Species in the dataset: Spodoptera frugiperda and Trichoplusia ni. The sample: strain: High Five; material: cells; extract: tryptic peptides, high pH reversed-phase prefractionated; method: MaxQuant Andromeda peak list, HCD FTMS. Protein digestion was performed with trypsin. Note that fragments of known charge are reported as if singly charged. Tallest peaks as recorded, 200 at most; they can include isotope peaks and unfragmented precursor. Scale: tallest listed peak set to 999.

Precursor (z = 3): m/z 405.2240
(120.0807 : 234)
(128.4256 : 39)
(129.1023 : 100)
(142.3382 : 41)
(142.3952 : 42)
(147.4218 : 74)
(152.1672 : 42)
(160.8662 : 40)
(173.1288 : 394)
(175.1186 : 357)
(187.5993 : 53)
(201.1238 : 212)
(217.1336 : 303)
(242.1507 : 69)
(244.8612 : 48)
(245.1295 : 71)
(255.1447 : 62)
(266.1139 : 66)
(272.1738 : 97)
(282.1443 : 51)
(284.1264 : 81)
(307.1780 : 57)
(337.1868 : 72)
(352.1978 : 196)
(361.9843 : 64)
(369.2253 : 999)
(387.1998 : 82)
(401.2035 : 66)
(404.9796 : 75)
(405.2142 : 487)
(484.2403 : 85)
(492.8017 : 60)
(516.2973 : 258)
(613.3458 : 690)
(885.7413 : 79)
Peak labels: y1+ +R at 175.1186; y2+ +P at 272.1738; y3+ +P at 369.2253; y4+ +F at 516.2973; y5+ +P at 613.3458; y5++ at 307.1780; b2+ +SL at 201.1238; b4+ +EA at 401.2035; y2-NH3+ at 255.1447; y3-NH3+ at 352.1978; b5-H2O+ at 484.2403; a2+ at 173.1288; internal PF-CO at 217.1336; internal PF at 245.1295; Imm-F at 120.0807
Top candidate: SLEATVPFPPR
Confidence: near certain, 99%
Modifications: none; Chemical formula: C56H88N14O16; Mass error: -0.1 ppm; Explained intensity: 71%; Backbone bonds with an ion: 7 of 10; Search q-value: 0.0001; Measured neutral mass: 1212.650 Da; Order not shown by the fragments: S1-L2, E3-A4, T5-V6